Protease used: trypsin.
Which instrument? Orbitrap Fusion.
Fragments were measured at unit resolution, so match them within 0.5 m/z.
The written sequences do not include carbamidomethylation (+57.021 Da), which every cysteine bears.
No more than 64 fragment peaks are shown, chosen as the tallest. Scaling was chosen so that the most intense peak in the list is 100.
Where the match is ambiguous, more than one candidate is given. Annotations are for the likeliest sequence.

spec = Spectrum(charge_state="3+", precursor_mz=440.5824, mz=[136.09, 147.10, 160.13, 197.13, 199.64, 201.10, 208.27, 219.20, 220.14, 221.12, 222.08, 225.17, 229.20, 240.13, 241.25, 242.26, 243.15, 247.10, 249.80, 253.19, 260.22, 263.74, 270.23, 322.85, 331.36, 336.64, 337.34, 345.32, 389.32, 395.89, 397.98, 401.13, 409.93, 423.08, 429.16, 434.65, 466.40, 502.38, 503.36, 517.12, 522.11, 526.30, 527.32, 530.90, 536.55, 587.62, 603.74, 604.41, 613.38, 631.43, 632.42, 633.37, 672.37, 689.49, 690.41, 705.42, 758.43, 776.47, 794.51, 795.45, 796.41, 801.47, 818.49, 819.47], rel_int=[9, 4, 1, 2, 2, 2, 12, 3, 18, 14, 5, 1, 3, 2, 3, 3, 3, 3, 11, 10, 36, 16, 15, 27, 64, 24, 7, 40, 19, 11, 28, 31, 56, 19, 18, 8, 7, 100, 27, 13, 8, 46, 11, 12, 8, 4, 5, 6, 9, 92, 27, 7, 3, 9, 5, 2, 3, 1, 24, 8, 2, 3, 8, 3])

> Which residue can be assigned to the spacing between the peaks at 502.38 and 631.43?
The two peaks differ by 129.05; this matches glutamate (E), residue mass 129.04.

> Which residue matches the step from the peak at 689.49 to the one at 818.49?
Gap: 129.00 | Match: glutamate (E) | Residue mass: 129.04

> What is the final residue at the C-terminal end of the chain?
Lysine, written K.

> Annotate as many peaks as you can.
* 147.10 = y(1) +K
* 260.22 = y(2) +L
* 389.32 = y(3) +E
* 502.38 = y(4) +I
* 631.43 = y(5) +E
* 794.51 = y(6) +Y
* 397.98 = y(6)++
* 270.23 = b(2) +LR
* 263.74 = b(4)++ +QQ
* 689.49 = b(5) +Y
* 345.32 = b(5)++
* 818.49 = b(6) +E
* 409.93 = b(6)++
* 466.40 = b(7)++ +I
* 530.90 = b(8)++ +E
* 613.38 = y(5)-H2O
* 253.19 = b(2)-NH3
* 672.37 = b(5)-NH3
* 801.47 = b(6)-NH3
* 434.65 = p-H2O+++
* 136.09 = imm(Y)
* 503.36 = y(4) isotope
* 632.42 = y(5) isotope
* 795.45 = y(6) isotope
* 819.47 = b(6) isotope

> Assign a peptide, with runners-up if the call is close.
1. LRQQYEIELK (99%)

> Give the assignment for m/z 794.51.
Assignment for m/z 794.51: y(6), i.e. the last 6 residues (YEIELK), charge 1+.

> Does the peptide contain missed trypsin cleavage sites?
1, located after R2.

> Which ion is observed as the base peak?
You are looking at y(4) at m/z 502.38, which corresponds to the last 4 residues (IELK), charge 1+.